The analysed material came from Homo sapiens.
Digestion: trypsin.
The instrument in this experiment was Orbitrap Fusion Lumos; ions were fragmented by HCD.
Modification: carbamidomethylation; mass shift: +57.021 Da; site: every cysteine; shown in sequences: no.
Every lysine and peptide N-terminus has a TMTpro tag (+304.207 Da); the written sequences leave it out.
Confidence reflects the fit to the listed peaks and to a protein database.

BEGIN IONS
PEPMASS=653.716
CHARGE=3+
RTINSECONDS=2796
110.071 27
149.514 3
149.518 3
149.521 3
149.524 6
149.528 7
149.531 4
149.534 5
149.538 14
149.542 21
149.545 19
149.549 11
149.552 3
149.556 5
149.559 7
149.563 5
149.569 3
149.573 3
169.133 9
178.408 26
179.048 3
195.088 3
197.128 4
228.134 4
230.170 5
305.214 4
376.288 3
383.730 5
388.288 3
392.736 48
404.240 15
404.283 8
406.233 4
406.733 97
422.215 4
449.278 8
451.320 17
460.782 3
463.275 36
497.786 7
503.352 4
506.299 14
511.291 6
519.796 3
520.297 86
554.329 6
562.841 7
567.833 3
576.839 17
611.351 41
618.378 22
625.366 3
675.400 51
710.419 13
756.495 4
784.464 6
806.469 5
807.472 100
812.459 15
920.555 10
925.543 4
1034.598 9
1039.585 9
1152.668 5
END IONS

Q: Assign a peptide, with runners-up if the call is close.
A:
* VVDGHLNLPVCK: near certain

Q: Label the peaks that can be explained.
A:
807.472	y4
406.733	b5²⁺
520.297	b7²⁺
675.400	b4
611.351	y2
463.275	b6²⁺
110.071	H immonium
618.378	b3
576.839	b8²⁺
451.320	y1
404.240	y4²⁺
812.459	b5
710.419	y3
920.555	y5
1034.598	y6
1039.585	b7
169.133	internal PV-CO
404.283	b1
784.464	a5
511.291	b7-H2O²⁺
1152.668	b8
228.134	internal LN
503.352	b2
197.128	internal PV
925.543	b6
305.214	whole tag
422.215	internal GHLN
460.782	y5²⁺
195.088	internal GH
567.833	b8-H2O²⁺
376.288	a1
625.366	b9²⁺